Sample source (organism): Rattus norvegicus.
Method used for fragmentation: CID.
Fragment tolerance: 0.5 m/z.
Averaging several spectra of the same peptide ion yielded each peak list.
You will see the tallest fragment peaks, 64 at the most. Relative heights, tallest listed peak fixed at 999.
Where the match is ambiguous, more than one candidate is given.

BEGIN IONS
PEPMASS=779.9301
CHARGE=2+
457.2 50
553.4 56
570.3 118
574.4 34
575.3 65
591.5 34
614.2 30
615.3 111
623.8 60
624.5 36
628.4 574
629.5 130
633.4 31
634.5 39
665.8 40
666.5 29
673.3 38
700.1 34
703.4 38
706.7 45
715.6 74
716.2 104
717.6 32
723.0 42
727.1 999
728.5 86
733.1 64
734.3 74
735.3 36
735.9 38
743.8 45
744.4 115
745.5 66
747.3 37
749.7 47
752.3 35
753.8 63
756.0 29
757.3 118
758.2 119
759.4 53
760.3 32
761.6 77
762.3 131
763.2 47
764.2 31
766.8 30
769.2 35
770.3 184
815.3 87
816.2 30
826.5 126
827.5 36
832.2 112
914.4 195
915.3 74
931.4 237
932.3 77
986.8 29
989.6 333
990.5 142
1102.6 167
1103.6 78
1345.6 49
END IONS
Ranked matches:
#1 NVGWIYVVPWGIR (0.99)
Modifications: none
Molecular formula: C77H111N19O16
Theoretical neutral mass: 1557.8456 Da
Bond coverage: 6 of 12
Identified fragments:
- b4, 457.2
- b5-NH3, 553.4
- b5, 570.3
- y5, 628.4
- y5 13C, 629.5
- b6-NH3, 716.2
- y6, 727.1
- b7-NH3, 815.3
- b7-NH3 13C, 816.2
- y7, 826.5
- y7 13C, 827.5
- b7, 832.2
- b8-NH3, 914.4
- b8-NH3 13C, 915.3
- b8, 931.4
- b8 13C, 932.3
- y8, 989.6
- y8 13C, 990.5
- y9, 1102.6
- y9 13C, 1103.6
- y11, 1345.6